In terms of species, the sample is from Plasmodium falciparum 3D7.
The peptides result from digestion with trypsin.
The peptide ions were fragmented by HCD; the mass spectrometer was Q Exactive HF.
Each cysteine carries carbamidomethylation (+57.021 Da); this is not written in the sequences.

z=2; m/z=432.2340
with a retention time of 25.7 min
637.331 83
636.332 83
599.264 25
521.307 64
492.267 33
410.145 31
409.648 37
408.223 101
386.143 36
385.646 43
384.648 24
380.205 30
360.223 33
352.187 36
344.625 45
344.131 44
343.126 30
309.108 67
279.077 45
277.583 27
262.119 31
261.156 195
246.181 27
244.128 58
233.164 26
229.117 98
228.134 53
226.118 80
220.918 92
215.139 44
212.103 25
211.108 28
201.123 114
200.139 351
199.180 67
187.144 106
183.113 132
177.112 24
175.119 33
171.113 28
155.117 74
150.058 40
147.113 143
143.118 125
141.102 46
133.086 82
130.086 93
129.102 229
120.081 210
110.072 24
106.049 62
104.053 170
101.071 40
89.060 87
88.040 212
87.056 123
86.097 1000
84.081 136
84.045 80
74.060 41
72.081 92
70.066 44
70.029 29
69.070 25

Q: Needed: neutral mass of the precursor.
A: The value is 862.453 Da, the product of (m/z − 1.00728) and 2.

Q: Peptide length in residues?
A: 7 residues.

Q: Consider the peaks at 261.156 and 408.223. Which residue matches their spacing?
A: The residue mass of phenylalanine (F) is 147.068, which matches the gap of 147.067.

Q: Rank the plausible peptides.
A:
#1 NLDLFNK	almost certain

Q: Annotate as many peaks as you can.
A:
84.081 immonium K-NH3
86.097 immonium L/I
87.056 a1
88.040 immonium D
120.081 immonium F
129.102 y1-H2O
130.086 y1-NH3
147.113 y1
200.139 a2
201.123 int. LD-CO
211.108 b2-NH3
228.134 b2
229.117 int. LD
244.128 y2-NH3
261.156 y2
262.119 int. FN
408.223 y3
521.307 y4
636.332 y5

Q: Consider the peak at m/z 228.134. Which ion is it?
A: Assignment for m/z 228.134: b2, i.e. the first 2 residues (NL), charge 1+.

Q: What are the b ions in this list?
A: b2.